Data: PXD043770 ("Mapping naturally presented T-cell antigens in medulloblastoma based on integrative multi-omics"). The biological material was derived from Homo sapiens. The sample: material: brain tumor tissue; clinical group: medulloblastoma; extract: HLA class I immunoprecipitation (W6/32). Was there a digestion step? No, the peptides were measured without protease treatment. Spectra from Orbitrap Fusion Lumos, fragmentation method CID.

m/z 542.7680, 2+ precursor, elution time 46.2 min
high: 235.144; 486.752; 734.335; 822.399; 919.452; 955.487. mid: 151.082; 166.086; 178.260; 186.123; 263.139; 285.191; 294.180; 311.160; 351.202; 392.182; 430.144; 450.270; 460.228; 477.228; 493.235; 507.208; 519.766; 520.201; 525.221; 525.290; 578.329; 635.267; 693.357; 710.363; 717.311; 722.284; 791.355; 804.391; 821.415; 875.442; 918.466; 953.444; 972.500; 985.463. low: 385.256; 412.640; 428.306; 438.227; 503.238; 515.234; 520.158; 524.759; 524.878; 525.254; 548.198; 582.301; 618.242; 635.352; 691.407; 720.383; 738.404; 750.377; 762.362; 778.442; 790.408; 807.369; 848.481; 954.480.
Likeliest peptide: VYEDQVGKF
Match probability: 99%
PTMs: none; Error: -2.1 ppm; Explained intensity: 58%; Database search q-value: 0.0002; Protein: ER membrane protein complex subunit 1 (EMC1, Q8N766); Residues: 22-30; Organism: Homo sapiens; Precursor neutral mass: 1083.521 Da
Peak assignments: 166.086 (y1), 186.123 (internal GK), 235.144 (a2), 263.139 (b2), 285.191 (internal VGK), 294.180 (y2), 351.202 (y3), 392.182 (b3), 450.270 (y4), 460.228 (b8^2), 493.235 (y8^2), 507.208 (b4), 578.329 (y5), 618.242 (b5-NH3), 635.267 (b5), 693.357 (y6), 717.311 (b6-NH3), 734.335 (b6), 791.355 (b7), 804.391 (y7-H2O), 822.399 (y7), 919.452 (b8), 985.463 (y8)